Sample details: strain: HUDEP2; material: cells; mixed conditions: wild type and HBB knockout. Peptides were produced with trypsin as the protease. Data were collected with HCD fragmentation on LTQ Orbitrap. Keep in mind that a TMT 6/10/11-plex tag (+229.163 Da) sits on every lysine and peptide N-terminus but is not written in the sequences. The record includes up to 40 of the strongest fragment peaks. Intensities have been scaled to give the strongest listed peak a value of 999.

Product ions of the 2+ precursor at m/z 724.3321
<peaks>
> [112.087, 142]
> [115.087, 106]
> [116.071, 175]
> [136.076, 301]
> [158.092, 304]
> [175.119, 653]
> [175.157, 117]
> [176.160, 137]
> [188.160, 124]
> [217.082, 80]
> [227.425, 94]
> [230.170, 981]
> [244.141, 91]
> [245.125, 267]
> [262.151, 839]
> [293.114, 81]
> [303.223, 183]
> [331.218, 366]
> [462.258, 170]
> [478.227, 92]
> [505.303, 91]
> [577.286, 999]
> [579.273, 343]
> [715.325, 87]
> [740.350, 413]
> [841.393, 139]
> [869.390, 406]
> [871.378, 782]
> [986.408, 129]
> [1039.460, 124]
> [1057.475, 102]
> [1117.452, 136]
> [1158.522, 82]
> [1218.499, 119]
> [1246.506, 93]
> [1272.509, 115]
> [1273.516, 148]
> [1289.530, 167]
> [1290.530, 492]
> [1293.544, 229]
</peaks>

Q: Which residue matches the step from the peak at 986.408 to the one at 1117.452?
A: The peaks are 131.044 apart, matching methionine (M) with residue mass 131.040.

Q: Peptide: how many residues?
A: The peptide has 10 residues.

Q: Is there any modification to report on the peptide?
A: No, none.

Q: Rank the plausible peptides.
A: TMDYETSESR
Match probability: 0.99

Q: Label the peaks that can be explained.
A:
b_3: 577.29
tag ion: 230.17
y_2: 262.15
y_7: 871.38
y_1: 175.12
b_4: 740.35
b_5: 869.39
b_1: 331.22
y_5: 579.27
y_1-NH3: 158.09
Imm-Y: 136.08
y_2-NH3: 245.13
a_1: 303.22
b_2: 462.26
Imm-R-NH3: 112.09
a_5: 841.39
y_9: 1117.45
y_8: 986.41
b_7-H2O: 1039.46
b_7: 1057.48
y_4: 478.23
y_2-H2O: 244.14
prec-H2O++: 715.33
int. YE: 293.11
int. SE: 217.08

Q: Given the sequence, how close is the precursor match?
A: The calculated m/z comes out at 724.3323, for an error of -0.2 ppm.

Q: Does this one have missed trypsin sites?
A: None.